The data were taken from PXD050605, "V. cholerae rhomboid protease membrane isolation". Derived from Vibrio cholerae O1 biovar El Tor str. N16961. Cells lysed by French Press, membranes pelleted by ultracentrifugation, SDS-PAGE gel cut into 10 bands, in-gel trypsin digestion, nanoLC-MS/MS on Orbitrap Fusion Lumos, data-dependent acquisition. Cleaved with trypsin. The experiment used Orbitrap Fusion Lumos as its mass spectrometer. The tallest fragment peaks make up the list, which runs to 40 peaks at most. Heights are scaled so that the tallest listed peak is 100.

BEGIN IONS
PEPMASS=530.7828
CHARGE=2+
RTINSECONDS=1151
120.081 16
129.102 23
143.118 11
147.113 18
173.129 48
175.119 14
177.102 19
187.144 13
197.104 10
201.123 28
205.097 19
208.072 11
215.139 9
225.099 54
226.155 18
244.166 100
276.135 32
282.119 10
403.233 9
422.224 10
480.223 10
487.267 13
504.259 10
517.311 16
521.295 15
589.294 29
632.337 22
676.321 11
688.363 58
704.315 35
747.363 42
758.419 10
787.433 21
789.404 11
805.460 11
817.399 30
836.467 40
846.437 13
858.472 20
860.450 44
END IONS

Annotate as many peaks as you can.
imm F = 120.081; y1-H2O = 129.102; y1 = 147.113; a2 = 197.104; b2 = 225.099; y2-H2O = 226.155; y2 = 244.166; internal-GAF = 276.135; b3 = 282.119; y9^2 = 487.267; a7 = 676.321; b7 = 704.315; a8 = 789.404; b8 = 817.399; y8 = 836.467

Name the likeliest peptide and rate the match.
SHGAFGFIPK
Estimated confidence: confident
Next best: none close